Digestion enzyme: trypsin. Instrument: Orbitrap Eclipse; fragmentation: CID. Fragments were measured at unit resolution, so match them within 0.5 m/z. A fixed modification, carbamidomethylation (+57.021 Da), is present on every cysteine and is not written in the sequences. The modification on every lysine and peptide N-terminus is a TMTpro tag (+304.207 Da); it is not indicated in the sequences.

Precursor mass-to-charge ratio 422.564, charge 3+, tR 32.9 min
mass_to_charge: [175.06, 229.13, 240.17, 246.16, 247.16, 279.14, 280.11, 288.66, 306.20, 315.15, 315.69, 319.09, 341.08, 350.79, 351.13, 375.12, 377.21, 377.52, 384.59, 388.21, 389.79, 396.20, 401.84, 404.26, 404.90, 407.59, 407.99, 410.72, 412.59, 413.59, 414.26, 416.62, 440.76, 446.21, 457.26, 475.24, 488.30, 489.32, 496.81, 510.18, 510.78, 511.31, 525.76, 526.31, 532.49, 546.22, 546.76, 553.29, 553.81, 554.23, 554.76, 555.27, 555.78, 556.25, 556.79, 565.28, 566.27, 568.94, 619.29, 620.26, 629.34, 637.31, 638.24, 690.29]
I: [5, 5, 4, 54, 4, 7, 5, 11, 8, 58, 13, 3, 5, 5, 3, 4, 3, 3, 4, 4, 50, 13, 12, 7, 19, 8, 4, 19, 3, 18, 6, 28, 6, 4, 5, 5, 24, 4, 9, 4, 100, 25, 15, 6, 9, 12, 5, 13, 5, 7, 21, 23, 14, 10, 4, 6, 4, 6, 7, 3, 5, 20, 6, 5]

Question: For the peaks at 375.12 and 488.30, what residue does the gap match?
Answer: Peak-to-peak difference 113.18; matches leucine or isoleucine (L/I), residue mass 113.08.

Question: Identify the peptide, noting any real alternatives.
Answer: RDSDLEAR (confidence 0.99)

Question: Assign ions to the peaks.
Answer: y1 (175.06), y2 (246.16), y3 (375.12), y4 (488.30), y6 (690.29), b2++ (288.66), b4++ (389.79), b6++ (510.78), b7++ (546.22), p-H2O+++ (416.62), y4 M+1 (489.32)